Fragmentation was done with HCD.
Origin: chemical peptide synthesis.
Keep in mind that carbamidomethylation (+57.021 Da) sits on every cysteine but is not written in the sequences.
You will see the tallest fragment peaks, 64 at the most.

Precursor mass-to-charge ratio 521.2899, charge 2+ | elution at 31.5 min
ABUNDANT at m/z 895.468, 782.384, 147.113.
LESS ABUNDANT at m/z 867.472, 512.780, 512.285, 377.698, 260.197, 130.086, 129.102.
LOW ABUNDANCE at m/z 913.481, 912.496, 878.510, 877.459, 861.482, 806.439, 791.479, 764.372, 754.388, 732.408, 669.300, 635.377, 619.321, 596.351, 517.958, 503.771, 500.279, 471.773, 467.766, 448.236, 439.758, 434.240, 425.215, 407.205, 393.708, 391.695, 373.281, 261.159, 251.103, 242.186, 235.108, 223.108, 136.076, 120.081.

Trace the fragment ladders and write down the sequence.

Converting the precursor at m/z 521.2899 (2+) to neutral mass gives 1040.565 Da.

Starting from water plus a proton (19.018), the y series reads from the C-terminus:
y1 147.113: +128.095 = K
y2 260.197: +113.084 = L/I
y3 373.281: +113.084 = L/I
y5 635.377: +262.096 = a gap that may be D + F, or M + M (this step gives no order)
y6 791.479: +156.102 = R
y7 878.510: +87.031 = S
Beyond the last y ion, up to the whole peptide (MH+): 163.06 = Y

b ladder from the N-terminus, baseline proton = 1.007:
b2 251.103: +250.096 = a gap that may be S + Y (this step gives no order)
b3 407.205: +156.102 = R
b5 669.300: +262.095 = a gap that may be D + F, or M + M (this step gives no order)
b6 782.384: +113.084 = L/I
b7 895.468: +113.084 = L/I
From the final b ion to the full peptide (MH+, water subtracted): 128.09 = K

Partial sequence: YSR(262.095 Da)LLK. L is written for L/I.

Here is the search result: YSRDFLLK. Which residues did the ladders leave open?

- DF: calculated 262.095, observed 262.095
Calculated mass 1040.565 Da; observed 1040.565 Da.

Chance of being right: 99%
Ion assignments: {"Imm-F": 120.08, "y(1)-H2O": 129.10, "y(1)-NH3": 130.09, "Imm-Y": 136.08, "y(1)": 147.11, "a(2)": 223.11, "y(2)-H2O": 242.19, "b(2)": 251.10, "y(2)": 260.20, "internal-FL": 261.16, "y(3)": 373.28, "b(6)++": 391.70, "b(3)": 407.21, "y(7)++": 439.76, "b(7)++": 448.24, "parent-H2O++": 512.29, "parent-NH3++": 512.78, "y(5)": 635.38, "b(5)": 669.30, "a(6)": 754.39, "b(6)-H2O": 764.37, "b(6)": 782.38, "y(6)": 791.48, "y(7)-NH3": 861.48, "a(7)": 867.47, "b(7)-H2O": 877.46, "y(7)": 878.51, "b(7)": 895.47}